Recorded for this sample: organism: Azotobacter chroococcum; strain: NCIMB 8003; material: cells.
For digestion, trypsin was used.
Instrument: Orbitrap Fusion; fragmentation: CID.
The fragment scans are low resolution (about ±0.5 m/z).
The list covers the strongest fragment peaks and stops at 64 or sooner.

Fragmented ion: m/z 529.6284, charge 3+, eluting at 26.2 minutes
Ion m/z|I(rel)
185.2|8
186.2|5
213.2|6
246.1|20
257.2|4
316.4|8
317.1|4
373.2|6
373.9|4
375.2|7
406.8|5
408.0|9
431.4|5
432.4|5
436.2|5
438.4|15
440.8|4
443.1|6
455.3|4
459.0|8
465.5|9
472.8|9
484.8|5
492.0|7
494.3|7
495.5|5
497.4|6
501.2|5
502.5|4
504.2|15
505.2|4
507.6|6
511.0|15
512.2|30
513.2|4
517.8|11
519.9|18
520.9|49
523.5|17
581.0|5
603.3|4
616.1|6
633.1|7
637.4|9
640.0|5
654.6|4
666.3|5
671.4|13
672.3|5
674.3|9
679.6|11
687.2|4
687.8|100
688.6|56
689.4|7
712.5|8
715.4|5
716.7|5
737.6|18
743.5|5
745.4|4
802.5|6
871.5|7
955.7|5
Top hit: LVTLREGADKEEAR
Confidence: 99%
Precursor error: +13.2 ppm | Intensity explained: 34% | Bond coverage: 8 of 13 | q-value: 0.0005 | Stretches of unproven order: R5-E6, G7-K10, A13-R14
Annotation:
- 185.2: a2
- 213.2: b2
- 246.1: y2
- 375.2: y3
- 438.4: y8^2
- 504.2: y4
- 505.2: y4 iso1
- 581.0: y10^2
- 637.4: y11^2
- 671.4: b12^2
- 687.8: y12^2
- 712.5: b6
- 737.6: y13^2